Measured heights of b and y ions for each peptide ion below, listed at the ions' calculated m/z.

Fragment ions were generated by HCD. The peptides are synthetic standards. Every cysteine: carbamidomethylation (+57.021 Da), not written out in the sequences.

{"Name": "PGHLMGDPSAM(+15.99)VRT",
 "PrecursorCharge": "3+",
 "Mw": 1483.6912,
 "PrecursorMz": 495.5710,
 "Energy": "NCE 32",
 "mz": [120.066, 155.081, 203.116, 261.639, 268.636, 276.167, 292.140, 297.157, 340.673, 354.660, 375.235, 389.200, 403.187, 405.224, 446.703, 522.270, 536.265, 593.308, 680.340, 708.313, 777.392, 892.398, 892.419, 949.441, 963.435],
 "rel_int": [1, 2, 1, 2, 5, 10, 66, 7, 1, 58, 31, 70, 5, 53, 5, 49, 21, 90, 85, 100, 44, 5, 5, 6, 2],
 "assignment": ["y1", "b2", "b4^2", "y4^2", "b5^2", "y2", "b3", "y5^2", "y6^2", "b7^2", "y3", "y7^2", "b8^2", "b4", "b9^2", "y4", "b5", "y5", "y6", "b7", "y7", "b9", "y8", "y9", "b10"]}

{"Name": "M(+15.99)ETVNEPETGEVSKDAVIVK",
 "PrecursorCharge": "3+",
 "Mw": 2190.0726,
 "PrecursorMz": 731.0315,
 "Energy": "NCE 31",
 "mz": [147.113, 246.181, 277.085, 359.265, 378.133, 430.266, 477.201, 479.800, 529.371, 591.244, 623.356, 644.398, 687.877, 720.287, 736.404, 772.493, 800.925, 857.947, 859.525, 907.481, 958.005, 1022.526, 1144.657, 1245.705, 1471.800],
 "rel_int": [17, 17, 45, 6, 14, 3, 3, 3, 5, 4, 11, 4, 4, 9, 100, 5, 13, 41, 11, 19, 28, 5, 8, 5, 11],
 "assignment": ["y1", "y2", "b2", "y3", "b3", "y8^2", "b4", "y9^2", "y5", "b5", "y12^2", "y6", "y13^2", "b6", "y14^2", "y7", "y15^2", "y16^2", "y8", "y17^2", "y18^2", "y19^2", "y11", "y12", "y14"]}

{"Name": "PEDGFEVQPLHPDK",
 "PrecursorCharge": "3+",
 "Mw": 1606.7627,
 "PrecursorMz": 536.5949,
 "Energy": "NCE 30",
 "mz": [147.113, 227.103, 342.130, 353.698, 359.193, 399.151, 496.251, 546.219, 609.336, 625.296, 675.262, 691.341, 706.388, 774.330, 834.447],
 "rel_int": [25, 22, 19, 16, 28, 5, 14, 20, 6, 7, 69, 11, 100, 19, 6],
 "assignment": ["y1", "b2", "b3", "y6^2", "y3", "b4", "y4", "b5", "y5", "b11^2", "b6", "y12^2", "y6", "b7", "y7"]}

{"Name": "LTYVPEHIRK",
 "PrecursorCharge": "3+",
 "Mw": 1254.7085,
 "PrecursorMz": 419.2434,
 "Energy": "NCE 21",
 "mz": [147.113, 215.139, 277.182, 303.214, 341.703, 378.202, 390.230, 416.298, 439.764, 477.258, 521.296, 553.357, 555.309, 571.819, 682.399, 779.452, 878.521],
 "rel_int": [2, 28, 3, 1, 1, 1, 68, 1, 17, 1, 100, 2, 1, 75, 1, 32, 2],
 "assignment": ["y1", "b2", "y4^2", "y2", "y5^2", "b3", "y6^2", "y3", "y7^2", "b8^2", "y8^2", "y4", "b9^2", "y9^2", "y5", "y6", "y7"]}